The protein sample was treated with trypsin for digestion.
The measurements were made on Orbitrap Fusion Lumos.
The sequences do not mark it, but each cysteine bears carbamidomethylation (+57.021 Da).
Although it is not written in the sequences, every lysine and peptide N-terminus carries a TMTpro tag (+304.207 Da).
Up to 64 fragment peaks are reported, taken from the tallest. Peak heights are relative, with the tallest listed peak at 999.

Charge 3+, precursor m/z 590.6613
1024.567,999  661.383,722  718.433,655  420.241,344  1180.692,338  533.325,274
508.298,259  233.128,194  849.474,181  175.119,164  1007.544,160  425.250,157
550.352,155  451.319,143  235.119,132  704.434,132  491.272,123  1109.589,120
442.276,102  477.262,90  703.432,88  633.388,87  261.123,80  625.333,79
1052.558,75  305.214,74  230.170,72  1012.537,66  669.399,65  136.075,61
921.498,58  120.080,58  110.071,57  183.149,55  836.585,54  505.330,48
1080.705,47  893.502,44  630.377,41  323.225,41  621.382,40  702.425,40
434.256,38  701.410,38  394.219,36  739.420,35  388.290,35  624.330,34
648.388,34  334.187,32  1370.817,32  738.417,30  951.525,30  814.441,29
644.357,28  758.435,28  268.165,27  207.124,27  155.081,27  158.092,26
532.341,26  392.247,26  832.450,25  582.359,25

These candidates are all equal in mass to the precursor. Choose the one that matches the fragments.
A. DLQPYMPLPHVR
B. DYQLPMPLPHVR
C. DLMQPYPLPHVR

(A)

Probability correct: 99%
Peaks accounted for: imm(H) = 110.071; imm(Y) = 136.075; y1-NH3 = 158.092; y1 = 175.119; int. PH-CO = 207.124; int. PY-CO = 233.128; int. PH = 235.119; int. PY = 261.123; tag ion = 305.214; int. PHV = 334.187; a1 = 392.247; y3-NH3 = 394.219; b1 = 420.241; y4-NH3 = 491.272; a2 = 505.330; y4 = 508.298; b2 = 533.325; y5 = 621.382; a3 = 633.388; b3-NH3 = 644.357; b3 = 661.383; y6-NH3 = 701.410; y6 = 718.433; b4 = 758.435; y7-NH3 = 832.450; y7 = 849.474; a5 = 893.502; b5 = 921.498; y8 = 1012.537; y9 = 1109.589